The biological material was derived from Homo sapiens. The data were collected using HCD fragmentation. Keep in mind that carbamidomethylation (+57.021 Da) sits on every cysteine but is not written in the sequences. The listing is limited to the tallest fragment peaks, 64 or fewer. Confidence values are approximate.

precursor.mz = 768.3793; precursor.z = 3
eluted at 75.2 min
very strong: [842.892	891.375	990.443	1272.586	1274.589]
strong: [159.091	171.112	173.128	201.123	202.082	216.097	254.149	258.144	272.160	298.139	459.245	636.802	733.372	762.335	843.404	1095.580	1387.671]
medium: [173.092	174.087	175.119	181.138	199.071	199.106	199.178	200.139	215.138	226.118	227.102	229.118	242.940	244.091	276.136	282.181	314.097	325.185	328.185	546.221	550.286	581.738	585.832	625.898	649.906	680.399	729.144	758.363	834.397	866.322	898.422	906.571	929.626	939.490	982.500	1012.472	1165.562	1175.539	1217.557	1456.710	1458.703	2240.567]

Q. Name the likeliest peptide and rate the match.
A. GLTAFEPEALGNLVEGMDFHR (prob. 99%)

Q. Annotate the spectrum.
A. 171.112 (b2) | 175.119 (y1) | 254.149 (b3-H2O) | 272.160 (b3) | 298.139 (int PEA) | 325.185 (b4-H2O) | 459.245 (y3) | 762.335 (y6) | 834.397 (y15-NH3²⁺) | 891.375 (y7) | 898.422 (b9-H2O) | 990.443 (y8) | 1274.589 (y11) | 1387.671 (y12) | 1458.703 (y13)

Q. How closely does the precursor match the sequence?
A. Using the theoretical m/z of 768.3757, one obtains an error of +4.7 ppm.

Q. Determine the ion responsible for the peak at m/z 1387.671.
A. m/z 1387.671 is due to y12, that is, the last 12 residues (LGNLVEGMDFHR), charge 1+.